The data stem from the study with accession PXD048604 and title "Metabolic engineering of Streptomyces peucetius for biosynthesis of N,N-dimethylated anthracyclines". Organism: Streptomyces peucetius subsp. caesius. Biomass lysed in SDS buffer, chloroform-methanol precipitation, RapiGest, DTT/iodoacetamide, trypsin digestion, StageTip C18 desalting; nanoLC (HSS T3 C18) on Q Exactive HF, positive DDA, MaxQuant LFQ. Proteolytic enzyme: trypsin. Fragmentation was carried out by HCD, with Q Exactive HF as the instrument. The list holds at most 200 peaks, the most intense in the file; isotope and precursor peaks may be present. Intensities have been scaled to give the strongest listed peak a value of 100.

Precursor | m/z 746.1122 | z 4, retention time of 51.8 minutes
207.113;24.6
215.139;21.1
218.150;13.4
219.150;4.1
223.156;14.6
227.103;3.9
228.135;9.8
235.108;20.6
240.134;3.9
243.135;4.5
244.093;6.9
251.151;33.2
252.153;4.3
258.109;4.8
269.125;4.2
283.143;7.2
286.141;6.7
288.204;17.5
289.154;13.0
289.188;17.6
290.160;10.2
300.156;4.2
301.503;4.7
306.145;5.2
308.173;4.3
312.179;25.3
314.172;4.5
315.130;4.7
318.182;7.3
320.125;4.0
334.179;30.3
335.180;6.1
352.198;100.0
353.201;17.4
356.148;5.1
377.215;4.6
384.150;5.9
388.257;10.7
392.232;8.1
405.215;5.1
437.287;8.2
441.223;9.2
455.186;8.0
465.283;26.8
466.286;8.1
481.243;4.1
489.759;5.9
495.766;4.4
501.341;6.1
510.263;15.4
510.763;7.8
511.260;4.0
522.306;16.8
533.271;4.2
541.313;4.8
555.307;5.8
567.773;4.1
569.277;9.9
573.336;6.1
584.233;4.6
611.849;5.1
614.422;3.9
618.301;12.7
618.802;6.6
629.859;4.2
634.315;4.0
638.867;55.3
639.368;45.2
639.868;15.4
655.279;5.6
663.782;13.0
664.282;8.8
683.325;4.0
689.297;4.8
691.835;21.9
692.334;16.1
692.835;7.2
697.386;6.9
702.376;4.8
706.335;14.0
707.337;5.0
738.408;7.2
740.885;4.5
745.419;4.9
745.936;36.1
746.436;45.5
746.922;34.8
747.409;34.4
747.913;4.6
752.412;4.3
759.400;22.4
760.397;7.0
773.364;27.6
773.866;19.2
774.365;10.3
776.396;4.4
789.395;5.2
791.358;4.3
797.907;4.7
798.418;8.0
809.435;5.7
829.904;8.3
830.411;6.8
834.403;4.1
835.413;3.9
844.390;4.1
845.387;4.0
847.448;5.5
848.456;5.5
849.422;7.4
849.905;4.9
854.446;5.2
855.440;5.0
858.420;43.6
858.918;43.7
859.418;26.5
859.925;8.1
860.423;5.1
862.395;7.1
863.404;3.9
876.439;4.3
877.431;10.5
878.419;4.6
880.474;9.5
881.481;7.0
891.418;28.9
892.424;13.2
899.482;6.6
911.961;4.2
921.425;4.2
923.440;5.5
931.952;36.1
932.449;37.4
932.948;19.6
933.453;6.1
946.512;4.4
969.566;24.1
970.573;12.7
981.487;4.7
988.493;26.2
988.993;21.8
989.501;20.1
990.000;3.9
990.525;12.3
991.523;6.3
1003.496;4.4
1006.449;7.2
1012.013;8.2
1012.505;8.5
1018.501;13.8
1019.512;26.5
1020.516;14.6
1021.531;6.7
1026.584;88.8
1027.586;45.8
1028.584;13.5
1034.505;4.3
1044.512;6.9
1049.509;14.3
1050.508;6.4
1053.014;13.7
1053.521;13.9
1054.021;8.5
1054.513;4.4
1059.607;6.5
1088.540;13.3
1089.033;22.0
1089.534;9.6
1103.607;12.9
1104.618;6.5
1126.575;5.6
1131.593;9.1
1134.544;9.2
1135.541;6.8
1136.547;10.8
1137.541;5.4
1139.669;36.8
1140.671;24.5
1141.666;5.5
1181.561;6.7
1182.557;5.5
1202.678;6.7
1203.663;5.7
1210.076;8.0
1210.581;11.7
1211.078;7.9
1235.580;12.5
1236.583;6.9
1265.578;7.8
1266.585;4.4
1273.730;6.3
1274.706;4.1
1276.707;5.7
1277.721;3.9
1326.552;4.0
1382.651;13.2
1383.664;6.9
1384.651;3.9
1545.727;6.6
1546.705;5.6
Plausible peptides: {"VAYAGTGGEAELFGLYFTDKGQHQEHR": "secure, 99%"}
Modifications: none; Theoretical neutral mass: 2980.4104 Da; Mass error: +3.1 ppm; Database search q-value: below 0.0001
Interpreted peaks: 312.179: y2; 441.223: y3; 569.277: y4; 706.335: y5; 834.403: y6; 891.418: y7; 1019.512: y8; 510.263: y8(2+); 1134.544: y9; 567.773: y9(2+); 1235.580: y10; 618.301: y10(2+); 1382.651: y11; 691.835: y11(2+); 1545.727: y12; 773.364: y12(2+); 829.904: y13(2+); 858.420: y14(2+); 931.952: y15(2+); 988.493: y16(2+); 1053.014: y17(2+); 1088.540: y18(2+); 1181.561: y20(2+); 1210.076: y21(2+); 334.179: b3; 405.215: b4; 1006.449: b11; 683.325: y11-17(2+); 849.422: y14-18(2+); 849.905: y14-17(2+); 923.440: y15-17(2+); 1044.512: y17-17(2+); 244.093: internal-GGE; 258.109: internal-GEA; 306.145: internal-AYA; 314.172: internal-AEL; 315.130: internal-GGEA; 318.182: internal-LFG; 481.243: internal-FGLY; 335.180: b3 isotope; 510.763: y8(2+) isotope; 511.260: y8(2+) 2nd isotope; 618.802: y10(2+) isotope; 692.334: y11(2+) isotope; 692.835: y11(2+) 2nd isotope; 707.337: y5 isotope; 773.866: y12(2+) isotope; 774.365: y12(2+) 2nd isotope; 830.411: y13(2+) isotope; 835.413: y6 isotope; 858.918: y14(2+) isotope; 859.418: y14(2+) 2nd isotope; 859.925: y14(2+) 3rd isotope; 892.424: y7 isotope; 932.449: y15(2+) isotope; 932.948: y15(2+) 2nd isotope; 933.453: y15(2+) 3rd isotope; 988.993: y16(2+) isotope; 989.501: y16(2+) 2nd isotope; 990.000: y16(2+) 3rd isotope; 1020.516: y8 isotope; 1053.521: y17(2+) isotope; 1054.021: y17(2+) 2nd isotope; 1089.033: y18(2+) isotope; 1089.534: y18(2+) 2nd isotope; 1135.541: y9 isotope; 1210.581: y21(2+) isotope; 1211.078: y21(2+) 2nd isotope; 1236.583: y10 isotope; 1383.664: y11 isotope